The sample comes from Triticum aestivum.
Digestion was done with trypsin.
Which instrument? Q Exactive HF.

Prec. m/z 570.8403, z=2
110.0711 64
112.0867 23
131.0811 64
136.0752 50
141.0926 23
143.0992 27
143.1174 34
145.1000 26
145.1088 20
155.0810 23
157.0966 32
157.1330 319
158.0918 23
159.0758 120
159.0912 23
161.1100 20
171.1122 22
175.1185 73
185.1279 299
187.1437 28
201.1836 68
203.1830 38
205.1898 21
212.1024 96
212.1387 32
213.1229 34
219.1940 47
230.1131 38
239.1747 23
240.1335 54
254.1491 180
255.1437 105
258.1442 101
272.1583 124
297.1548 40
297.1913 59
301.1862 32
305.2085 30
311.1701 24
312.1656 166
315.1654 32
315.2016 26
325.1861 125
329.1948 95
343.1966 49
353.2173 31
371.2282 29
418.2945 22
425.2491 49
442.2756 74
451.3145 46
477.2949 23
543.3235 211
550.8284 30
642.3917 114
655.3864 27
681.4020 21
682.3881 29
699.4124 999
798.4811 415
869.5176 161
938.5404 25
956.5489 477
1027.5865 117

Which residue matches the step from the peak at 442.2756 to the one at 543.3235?
Delta = 101.0479; match: threonine (T) (residue mass 101.0477).

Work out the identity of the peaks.
112.0867 = imm R-17, 131.0811 = int(AS-28), 143.1174 = int(AV-28), 155.0810 = int(GP), 157.0966 = int(VG), 157.1330 = a2, 158.0918 = y1-17, 159.0758 = int(AS), 171.1122 = int(AV), 175.1185 = y1, 185.1279 = b2, 212.1024 = int(ASA-18), 230.1131 = int(ASA), 240.1335 = int(SAV-18), 254.1491 = b3-18, 255.1437 = y2-17, 258.1442 = int(SAV), 272.1583 = b3, 312.1656 = y3-17, 315.1654 = int(SAVG), 315.2016 = a4, 325.1861 = b4-18, 329.1948 = y3, 343.1966 = b4, 371.2282 = int(GVTL), 425.2491 = y4-17, 442.2756 = y4, 543.3235 = y5, 642.3917 = y6, 682.3881 = y7-17, 798.4811 = y8, 938.5404 = y10-18, 956.5489 = y10, 1027.5865 = y11

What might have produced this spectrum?
LASAVGVTLGPR
Match probability: 99%